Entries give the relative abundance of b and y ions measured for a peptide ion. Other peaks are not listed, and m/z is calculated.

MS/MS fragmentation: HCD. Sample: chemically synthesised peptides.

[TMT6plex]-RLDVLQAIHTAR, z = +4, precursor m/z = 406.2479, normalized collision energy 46
175.119 20 y1
193.639 5 b1^2
242.635 2 y4^2
246.156 6 y2
250.181 1 b2^2
307.695 100 b3^2
347.204 14 y3
357.229 12 b4^2
386.271 3 b1
413.771 8 b5^2
477.800 5 b6^2
484.263 8 y4
499.355 1 b2
597.347 16 y5
614.382 16 b3
713.451 7 b4
826.535 4 b5
954.593 2 b6

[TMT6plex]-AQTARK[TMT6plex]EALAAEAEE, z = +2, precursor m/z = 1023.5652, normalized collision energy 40
148.060 9 y1
301.207 34 b1
429.266 26 b2
530.314 12 b3
601.351 10 b4
622.380 62 b7^2
657.898 60 b8^2
714.440 77 b9^2
749.959 93 b10^2
757.452 12 b5
785.477 77 b11^2
849.999 100 b12^2
885.517 18 b13^2
950.039 20 b14^2
1243.752 5 b7

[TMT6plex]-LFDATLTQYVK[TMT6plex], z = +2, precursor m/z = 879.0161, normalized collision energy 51
343.254 56 b1
376.276 26 y1
475.344 9 y2
490.323 19 b2
605.350 100 b3
638.407 4 y3
676.387 25 b4
777.434 17 b5
890.518 3 b6

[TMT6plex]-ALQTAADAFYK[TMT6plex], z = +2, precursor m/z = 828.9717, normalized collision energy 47
301.207 100 b1
376.276 23 y1
414.291 39 b2
539.339 10 y2
542.350 24 b3
643.398 10 b4
686.407 4 y3
714.435 4 b5
757.445 3 y4
785.472 2 b6
872.472 1 y5
900.499 7 b7
971.536 1 b8

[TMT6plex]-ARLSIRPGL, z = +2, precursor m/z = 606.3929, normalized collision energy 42
189.123 5 y2
286.176 100 y3
301.207 19 b1
329.216 12 b4^2
442.277 9 y4
456.293 5 y8^2
457.308 17 b2
463.809 69 b6^2
512.335 5 b7^2
540.846 22 b8^2
555.361 6 y5
570.393 5 b3
642.393 25 y6
657.424 9 b4
755.477 26 y7
770.509 23 b5

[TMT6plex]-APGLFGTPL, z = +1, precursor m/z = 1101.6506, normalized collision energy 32
229.155 23 y2
301.207 100 b1
330.202 4 y3
398.260 6 b2
455.282 23 b3
534.292 2 y5
568.366 59 b4
715.434 37 b5
772.456 39 b6
801.451 38 y8
873.503 70 b7
970.556 1 b8

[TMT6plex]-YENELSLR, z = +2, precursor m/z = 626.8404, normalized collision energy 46
175.119 100 y1
288.203 11 y2
375.235 11 y3
393.234 32 b1
488.319 24 y4
522.276 48 b2
617.362 4 y5
636.319 62 b3
731.405 13 y6
765.362 70 b4
860.447 7 y7
878.446 10 b5
965.478 4 b6